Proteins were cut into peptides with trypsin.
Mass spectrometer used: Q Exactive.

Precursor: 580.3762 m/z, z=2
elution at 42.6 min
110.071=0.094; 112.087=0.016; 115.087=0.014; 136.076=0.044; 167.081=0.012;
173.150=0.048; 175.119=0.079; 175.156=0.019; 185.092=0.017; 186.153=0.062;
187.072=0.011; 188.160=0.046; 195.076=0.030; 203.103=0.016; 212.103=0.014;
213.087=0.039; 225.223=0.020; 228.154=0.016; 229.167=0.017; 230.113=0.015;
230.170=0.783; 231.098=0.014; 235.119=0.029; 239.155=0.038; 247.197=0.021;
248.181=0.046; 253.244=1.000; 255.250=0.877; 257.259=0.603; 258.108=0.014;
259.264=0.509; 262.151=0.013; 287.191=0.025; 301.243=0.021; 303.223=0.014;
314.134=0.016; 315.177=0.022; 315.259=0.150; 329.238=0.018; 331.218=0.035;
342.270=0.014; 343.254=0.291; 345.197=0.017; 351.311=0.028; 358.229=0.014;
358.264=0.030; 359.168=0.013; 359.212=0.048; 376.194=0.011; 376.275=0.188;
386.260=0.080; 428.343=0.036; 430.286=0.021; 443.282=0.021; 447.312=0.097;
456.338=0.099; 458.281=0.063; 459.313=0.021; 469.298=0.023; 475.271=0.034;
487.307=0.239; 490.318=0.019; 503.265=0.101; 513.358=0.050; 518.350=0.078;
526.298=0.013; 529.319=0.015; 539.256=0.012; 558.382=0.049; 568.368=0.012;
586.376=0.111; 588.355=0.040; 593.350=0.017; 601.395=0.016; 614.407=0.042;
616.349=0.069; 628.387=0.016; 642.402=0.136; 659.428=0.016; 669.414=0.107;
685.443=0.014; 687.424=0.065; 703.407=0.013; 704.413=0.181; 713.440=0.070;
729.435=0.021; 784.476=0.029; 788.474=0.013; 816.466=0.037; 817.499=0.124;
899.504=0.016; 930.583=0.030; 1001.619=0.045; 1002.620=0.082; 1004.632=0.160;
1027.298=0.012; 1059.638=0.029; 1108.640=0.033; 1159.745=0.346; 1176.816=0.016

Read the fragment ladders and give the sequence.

The precursor is at m/z 580.3762, its charge is 2+, and its neutral mass is 1158.738 Da.

The y-ion series, read from the C-terminus, with a start of 19.018 (water plus a proton):
y1 376.275: +357.257 = K(+229.16)
y2 447.312: +71.037 = A
y3 518.350: +71.038 = A
y? 704.413: +186.063 = a gap that fits W, or A + D, or E + G (order open)
y? 817.499: +113.086 = L/I
From: last y ion; to: whole peptide (MH+); difference: 342.25 = L/I with the terminal +229.16

b series, N-terminal residue first, counted from a proton (1.007):
b1 343.254: +342.247 = L/I with the terminal +229.16
b2 456.338: +113.084 = L/I
b3 513.358: +57.020 = G
b4 642.402: +129.044 = E
b5 713.440: +71.038 = A
b6 784.476: +71.036 = A
End of the b ladder to MH+ - H2O: 357.26 = K(+229.16)

With a calculated mass of 1158.738 Da, [+229.1629]-LIGEAAK[+229.1629] is the matched peptide. These steps cannot tell L from I.

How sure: 99%
Fragment assignments: 376.28: y1; 447.31: y2; 518.35: y3; 704.41: y5; 817.50: y6; 343.25: b1; 456.34: b2; 513.36: b3; 642.40: b4; 713.44: b5; 784.48: b6; 358.26: y1-H2O; 430.29: y2-NH3; 315.26: a1; 428.34: a2; 614.41: a4; 685.44: a5; 1159.75: precursor; 230.17: whole tag